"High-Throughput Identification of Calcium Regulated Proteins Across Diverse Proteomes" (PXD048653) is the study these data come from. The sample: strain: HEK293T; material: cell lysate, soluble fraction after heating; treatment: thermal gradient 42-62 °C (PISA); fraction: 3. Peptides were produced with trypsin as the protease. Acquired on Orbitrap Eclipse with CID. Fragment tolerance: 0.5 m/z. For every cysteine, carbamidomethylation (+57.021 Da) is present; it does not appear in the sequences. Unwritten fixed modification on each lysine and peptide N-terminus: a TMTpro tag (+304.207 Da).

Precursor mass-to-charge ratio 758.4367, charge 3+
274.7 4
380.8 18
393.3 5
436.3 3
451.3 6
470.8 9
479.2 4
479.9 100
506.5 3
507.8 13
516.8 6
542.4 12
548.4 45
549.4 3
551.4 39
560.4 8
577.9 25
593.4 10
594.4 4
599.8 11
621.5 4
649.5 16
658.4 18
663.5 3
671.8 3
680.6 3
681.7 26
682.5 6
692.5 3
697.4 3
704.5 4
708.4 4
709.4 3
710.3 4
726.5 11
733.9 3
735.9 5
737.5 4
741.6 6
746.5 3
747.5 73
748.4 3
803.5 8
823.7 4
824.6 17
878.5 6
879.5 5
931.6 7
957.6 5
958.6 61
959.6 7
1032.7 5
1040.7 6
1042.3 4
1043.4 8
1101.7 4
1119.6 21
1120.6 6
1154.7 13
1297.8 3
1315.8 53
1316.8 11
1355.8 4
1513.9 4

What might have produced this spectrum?
AQLSVQTSPVPTPDPK, firm

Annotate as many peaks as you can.
mz,ion
274.7,y2^2+
380.8,y4^2+
451.3,y1
479.9,y6^2+
548.4,y2
549.4,y2 isotope
551.4,b8-H2O^2+
560.4,b8^2+
577.9,y8^2+
599.8,b9-H2O^2+
621.5,y9^2+
649.5,b10-H2O^2+
658.4,b10^2+
663.5,y3
671.8,y10^2+
704.5,b4
735.9,y11^2+
803.5,b5
931.6,b6
958.6,y6
959.6,y6 isotope
1032.7,b7
1101.7,b8-H2O
1119.6,b8
1120.6,b8 isotope
1154.7,y8
1297.8,b10-H2O
1315.8,b10
1316.8,b10 isotope
1513.9,b12

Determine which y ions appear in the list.
y1, y2, y3, y4, y6, y8, y9, y10 and y11.

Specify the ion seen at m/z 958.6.
That's y6 at m/z 958.6, in other words the last 6 residues (PTPDPK), charge 1+.

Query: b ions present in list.
b4, b5, b6, b7, b8, b10 and b12.

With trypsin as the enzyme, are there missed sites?
Missed cleavages: none.